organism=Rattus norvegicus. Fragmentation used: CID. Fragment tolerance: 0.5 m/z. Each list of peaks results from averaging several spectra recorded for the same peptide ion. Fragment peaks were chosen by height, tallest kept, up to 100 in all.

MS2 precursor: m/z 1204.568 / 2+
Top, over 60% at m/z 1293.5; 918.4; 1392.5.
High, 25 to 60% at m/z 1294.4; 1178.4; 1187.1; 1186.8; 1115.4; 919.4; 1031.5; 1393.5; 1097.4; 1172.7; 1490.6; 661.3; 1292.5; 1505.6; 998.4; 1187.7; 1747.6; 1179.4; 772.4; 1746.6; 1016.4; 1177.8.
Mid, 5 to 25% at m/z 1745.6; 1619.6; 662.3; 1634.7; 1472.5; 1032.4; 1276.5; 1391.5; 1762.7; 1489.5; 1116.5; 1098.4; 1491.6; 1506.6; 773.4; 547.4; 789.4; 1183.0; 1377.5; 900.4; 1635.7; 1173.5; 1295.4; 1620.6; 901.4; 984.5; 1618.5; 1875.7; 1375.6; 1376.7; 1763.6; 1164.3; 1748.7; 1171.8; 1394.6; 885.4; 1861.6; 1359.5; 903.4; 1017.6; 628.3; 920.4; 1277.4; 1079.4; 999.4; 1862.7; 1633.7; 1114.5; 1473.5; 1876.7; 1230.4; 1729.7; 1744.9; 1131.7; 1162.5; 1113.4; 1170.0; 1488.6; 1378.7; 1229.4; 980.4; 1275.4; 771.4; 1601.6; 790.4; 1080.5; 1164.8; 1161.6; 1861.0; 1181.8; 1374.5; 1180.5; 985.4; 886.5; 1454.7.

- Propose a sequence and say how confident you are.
  SGTTWIQEIVDM[+15.9949]IEQNGDVEK (prob. 99%)

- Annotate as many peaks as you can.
  b6-H2O (628.3), y6 (661.3), y7 (789.4), y7 13C (790.4), b8-H2O (885.4), b8-H2O 13C (886.5), b8 (903.4), y8 (918.4), y8 13C (919.4), b9-H2O (998.4), b9 (1016.4), b9 13C (1017.6), y9 or y17 2+ (1031.5), b10-H2O (1097.4), b10 (1115.4), b10 13C (1116.5), y10 (1178.4), y10 13C (1179.4), b11 (1230.4), y11-H2O (1275.4), y11 (1293.5), y11 13C (1294.4), b12-H2O (1359.5), y12-H2O (1374.5), b12 (1377.5), b12 13C (1378.7), y12 (1392.5), y12 13C (1393.5), y13-NH3 (1488.6), b13 (1490.6), b13 13C (1491.6), y13 (1505.6), y13 13C (1506.6), b14-H2O (1601.6), b14 (1619.6), b14 13C (1620.6), y14 (1634.7), y14 13C (1635.7), b15-H2O (1729.7), y15 (1762.7), y15 13C (1763.6), y16 (1875.7), y16 13C (1876.7)

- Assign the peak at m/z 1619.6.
  Ion b14 is the peak at m/z 1619.6: the first 14 residues (SGTTWIQEIVDMIE), charge 1+.

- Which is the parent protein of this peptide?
  Sulfotransferase 1C2 (Sult1c2, Q9WUW8), residues 50 to 70.